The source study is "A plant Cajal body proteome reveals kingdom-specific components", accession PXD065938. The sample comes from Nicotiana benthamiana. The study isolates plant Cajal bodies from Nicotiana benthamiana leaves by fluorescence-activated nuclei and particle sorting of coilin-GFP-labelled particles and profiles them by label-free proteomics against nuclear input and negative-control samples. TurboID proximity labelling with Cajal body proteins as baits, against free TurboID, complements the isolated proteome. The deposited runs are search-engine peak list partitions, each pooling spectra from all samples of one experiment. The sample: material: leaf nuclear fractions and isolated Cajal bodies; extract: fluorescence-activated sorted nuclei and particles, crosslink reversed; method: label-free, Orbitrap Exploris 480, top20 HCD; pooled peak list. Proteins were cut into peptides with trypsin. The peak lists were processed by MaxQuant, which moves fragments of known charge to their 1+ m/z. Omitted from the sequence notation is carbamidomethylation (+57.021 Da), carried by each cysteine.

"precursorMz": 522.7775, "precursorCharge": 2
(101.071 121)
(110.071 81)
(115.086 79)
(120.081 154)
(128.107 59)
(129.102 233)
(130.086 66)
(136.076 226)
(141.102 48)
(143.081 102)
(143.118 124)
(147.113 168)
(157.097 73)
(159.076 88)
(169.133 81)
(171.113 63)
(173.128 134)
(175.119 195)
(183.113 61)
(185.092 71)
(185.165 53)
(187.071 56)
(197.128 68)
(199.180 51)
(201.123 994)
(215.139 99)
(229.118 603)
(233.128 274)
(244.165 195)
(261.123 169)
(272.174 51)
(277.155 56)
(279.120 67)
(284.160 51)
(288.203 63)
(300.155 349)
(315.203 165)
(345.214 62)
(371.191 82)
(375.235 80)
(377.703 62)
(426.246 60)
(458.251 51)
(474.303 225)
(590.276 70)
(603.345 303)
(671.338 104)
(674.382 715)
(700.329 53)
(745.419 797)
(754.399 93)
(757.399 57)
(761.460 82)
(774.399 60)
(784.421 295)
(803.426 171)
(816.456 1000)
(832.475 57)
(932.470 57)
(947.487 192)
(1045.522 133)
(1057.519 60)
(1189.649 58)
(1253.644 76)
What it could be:
* PYLYYTPK, 0.90
Chemical formula: C53H73N9O13; Calculated mass: 1043.5328 Da; Stretches of unproven order: none
Ions assigned: y1-H2O = 129.102 | y1-NH3 = 130.086 | Imm-Y = 136.076 | y1 = 147.113 | a2 = 233.128 | y2 = 244.165 | b2 = 261.123 | y3 = 345.214 | y5 = 671.338 | b5 = 700.329 | y6 = 784.421 | y7 = 947.487